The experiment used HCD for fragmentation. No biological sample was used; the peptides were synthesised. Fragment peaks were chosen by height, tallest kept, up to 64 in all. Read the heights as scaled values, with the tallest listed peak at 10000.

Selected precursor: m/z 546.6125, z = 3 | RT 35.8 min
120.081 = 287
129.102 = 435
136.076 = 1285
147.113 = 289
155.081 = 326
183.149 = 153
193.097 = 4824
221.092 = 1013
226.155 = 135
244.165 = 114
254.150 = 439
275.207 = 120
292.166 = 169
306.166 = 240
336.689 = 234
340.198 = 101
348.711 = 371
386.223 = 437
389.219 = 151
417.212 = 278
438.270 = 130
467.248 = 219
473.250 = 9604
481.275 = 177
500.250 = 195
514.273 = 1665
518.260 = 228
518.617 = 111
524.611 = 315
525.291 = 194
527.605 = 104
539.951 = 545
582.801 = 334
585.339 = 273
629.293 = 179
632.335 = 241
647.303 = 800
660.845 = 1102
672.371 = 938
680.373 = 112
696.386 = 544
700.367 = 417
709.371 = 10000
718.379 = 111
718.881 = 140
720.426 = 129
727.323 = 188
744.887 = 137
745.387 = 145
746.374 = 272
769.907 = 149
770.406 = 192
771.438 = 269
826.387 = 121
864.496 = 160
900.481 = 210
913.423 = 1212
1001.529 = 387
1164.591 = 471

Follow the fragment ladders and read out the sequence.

The 3+ precursor ion, m/z 546.6125, has neutral mass 1636.816 Da.

The y ions, taken from the C-terminus, build up from water plus a proton (19.018):
y1 147.113: +128.095 = K
y2 275.207: +128.094 = K
y3 438.270: +163.063 = Y
y4 585.339: +147.069 = F
y5 672.371: +87.032 = S
y6 771.438: +99.067 = V
y7 900.481: +129.043 = E
y8 1001.529: +101.048 = T
y9 1164.591: +163.062 = Y
Interval from the last y ion to the full peptide (MH+): 473.23 = an unread stretch

These steps get as far as [473.23 Da]YTEVSFYKK, leaving the gaps open.

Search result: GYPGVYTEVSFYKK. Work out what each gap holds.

GYPGV weighs 473.227, for the gap of 473.23.
The whole peptide comes to 1636.814 Da, against 1636.816 measured.

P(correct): 99%
Annotated peaks: 709.37 y12^2 | 473.25 y12^3 | 193.10 a2 | 136.08 imm Y | 660.85 y11^2 | 221.09 b2 | 672.37 y5 | 647.30 PGVYTE internal | 1164.59 y9 | 254.15 PGV internal | 386.22 y6^2 | 129.10 y1-H2O | 700.37 y12-H2O^2 | 1001.53 y8 | 582.80 y9^2 | 155.08 PG internal | 147.11 y1 | 120.08 imm F | 417.21 YPGV internal | 585.34 y4 | 771.44 y6 | 632.34 y10^2 | 336.69 y5^2 | 518.26 PGVYT internal | 900.48 y7 | 292.17 YK internal | 438.27 y3 | 275.21 y2 | 527.61 y13^3
Apparently also in the isolation window: RVSGNPISVC(+57.02)WAYK, 3+, precursor 546.28. Ions: 514.27 b5 | 727.32 y5 | 826.39 y6 | 913.42 y7